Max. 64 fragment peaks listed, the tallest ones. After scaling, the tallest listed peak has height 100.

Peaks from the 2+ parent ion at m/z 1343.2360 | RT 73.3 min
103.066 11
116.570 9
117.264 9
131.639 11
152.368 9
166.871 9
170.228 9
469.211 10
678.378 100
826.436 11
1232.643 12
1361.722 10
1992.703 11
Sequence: SQGNVINISSLVGAIGQAQAVPYVATK, 0.60; else something unlisted, 0.40
Measured neutral mass: 2684.457 Da
Labelled peaks:
- b5-NH3, 469.211
- y6, 678.378
- b8, 826.436
- y12, 1232.643

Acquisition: Sample organism: Homo sapiens. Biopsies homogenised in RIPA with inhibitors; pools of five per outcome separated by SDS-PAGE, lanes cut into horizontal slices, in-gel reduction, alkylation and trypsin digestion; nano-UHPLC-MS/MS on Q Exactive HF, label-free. The sample: run type: fraction series; material: kidney cortex biopsy, pooled; fraction: gel slice 18. The peptides result from digestion with trypsin. Instrument of acquisition: Q Exactive HF.